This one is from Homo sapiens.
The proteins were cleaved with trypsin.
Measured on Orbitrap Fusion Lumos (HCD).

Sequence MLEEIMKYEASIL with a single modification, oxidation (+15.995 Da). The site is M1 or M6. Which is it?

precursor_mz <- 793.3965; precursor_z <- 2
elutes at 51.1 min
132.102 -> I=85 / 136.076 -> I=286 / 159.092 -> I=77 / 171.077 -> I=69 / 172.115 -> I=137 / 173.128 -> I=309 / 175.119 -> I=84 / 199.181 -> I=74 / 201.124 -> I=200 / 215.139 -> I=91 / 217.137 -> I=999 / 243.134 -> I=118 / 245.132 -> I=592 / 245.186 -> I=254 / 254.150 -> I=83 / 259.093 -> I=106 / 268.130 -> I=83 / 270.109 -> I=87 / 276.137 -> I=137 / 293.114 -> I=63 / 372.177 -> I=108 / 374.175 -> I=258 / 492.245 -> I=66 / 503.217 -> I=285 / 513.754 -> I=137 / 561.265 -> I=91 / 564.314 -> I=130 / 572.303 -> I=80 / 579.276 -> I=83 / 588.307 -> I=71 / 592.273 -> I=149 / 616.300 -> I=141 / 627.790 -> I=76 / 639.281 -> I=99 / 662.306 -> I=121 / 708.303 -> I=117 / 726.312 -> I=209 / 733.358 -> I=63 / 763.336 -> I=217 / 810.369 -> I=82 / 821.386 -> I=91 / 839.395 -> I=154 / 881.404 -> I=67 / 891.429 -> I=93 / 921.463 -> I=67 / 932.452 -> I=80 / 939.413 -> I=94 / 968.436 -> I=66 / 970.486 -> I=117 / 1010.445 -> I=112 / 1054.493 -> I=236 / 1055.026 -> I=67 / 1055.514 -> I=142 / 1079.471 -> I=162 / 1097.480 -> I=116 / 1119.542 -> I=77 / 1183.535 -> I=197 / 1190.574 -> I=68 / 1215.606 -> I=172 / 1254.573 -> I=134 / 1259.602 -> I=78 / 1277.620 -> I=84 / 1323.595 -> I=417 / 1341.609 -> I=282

The modified residue is M6: MLEEIM[Oxidation]KYEASIL. Fits M6, not M1: b2 at 245.132, b3 at 374.175 and b4 at 503.217.

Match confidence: 99%
Ion assignments: 132.102 y1 +L | 245.186 y2 +I | 970.486 y8 | 245.132 b2 +ML | 374.175 b3 +E | 503.217 b4 +E | 616.300 b5 +I | 763.336 b6 +M[Oxidation] | 891.429 b7 +K | 1054.493 b8 +Y | 1183.535 b9 +E | 592.273 b9²⁺ | 1254.573 b10 +A | 627.790 b10²⁺ | 1341.609 b11 +S | 1119.542 b9-CH4SO | 1190.574 b10-CH4SO | 1323.595 b11-H2O | 662.306 b11-H2O²⁺ | 217.137 a2 | 588.307 a5 | 173.128 int SI-CO | 201.124 int SI | 215.139 int LE-CO | 243.134 int LE | 259.093 int EE | 276.137 int M[Oxidation]K | 293.114 int YE | 372.177 int LEE | 492.245 int KYEA | 136.076 imm(Y)